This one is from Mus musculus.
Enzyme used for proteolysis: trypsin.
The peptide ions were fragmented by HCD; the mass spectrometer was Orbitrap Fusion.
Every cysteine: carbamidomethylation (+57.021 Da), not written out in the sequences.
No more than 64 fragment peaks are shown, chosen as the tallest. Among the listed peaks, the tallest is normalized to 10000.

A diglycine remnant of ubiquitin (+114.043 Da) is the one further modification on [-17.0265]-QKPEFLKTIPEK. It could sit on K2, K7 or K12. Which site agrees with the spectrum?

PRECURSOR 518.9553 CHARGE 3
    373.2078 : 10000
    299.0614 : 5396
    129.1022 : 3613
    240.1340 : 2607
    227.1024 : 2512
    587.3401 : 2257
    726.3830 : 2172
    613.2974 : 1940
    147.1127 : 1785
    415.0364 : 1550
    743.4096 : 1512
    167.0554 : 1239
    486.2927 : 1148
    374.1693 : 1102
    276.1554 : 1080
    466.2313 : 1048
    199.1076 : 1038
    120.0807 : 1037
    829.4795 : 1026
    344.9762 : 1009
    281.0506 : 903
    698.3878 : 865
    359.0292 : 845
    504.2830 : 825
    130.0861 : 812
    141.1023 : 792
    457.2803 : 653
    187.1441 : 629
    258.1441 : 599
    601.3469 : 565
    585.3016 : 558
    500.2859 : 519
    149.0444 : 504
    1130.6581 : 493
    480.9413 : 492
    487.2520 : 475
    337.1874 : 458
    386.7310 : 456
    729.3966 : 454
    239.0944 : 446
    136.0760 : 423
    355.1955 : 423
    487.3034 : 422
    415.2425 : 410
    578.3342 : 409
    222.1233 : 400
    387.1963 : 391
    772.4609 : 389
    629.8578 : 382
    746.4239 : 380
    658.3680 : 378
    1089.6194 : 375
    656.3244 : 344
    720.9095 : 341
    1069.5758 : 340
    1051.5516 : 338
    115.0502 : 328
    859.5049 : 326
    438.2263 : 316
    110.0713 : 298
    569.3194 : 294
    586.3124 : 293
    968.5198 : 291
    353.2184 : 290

K7 carries the modification: [-17.0265]-QKPEFLK[+114.0429]TIPEK. The ions b2 at 240.1340, b5 at 613.2974 and b6 at 726.3830 fit K7 and not K2. With the modification on K7 there is a fit to y1 at 147.1127, y3 at 373.2078 and y5 at 587.3401; with it on K12 there is not.

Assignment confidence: firm
Ions assigned:
ion	m/z
imm. F	120.0807
y1-H2O	129.1022
y1-NH3	130.0861
y1	147.1127
int. PE-CO	199.1076
b2-H2O	222.1233
int. PE	227.1024
b2	240.1340
y2-H2O	258.1441
y2	276.1554
b3	337.1874
y3-H2O	355.1955
y3	373.2078
int. PEF	374.1693
y6 2+	415.2425
int. LK[+114.0429]T	457.2803
b4	466.2313
y4	486.2927
int. PEFL	487.2520
a5	585.3016
y5	587.3401
b5	613.2974
y10 2+	658.3680
a6	698.3878
b6	726.3830
int. PEFLK[+114.0429]	729.3966
y6	829.4795
b7	968.5198
b8-H2O	1051.5516
b8	1069.5758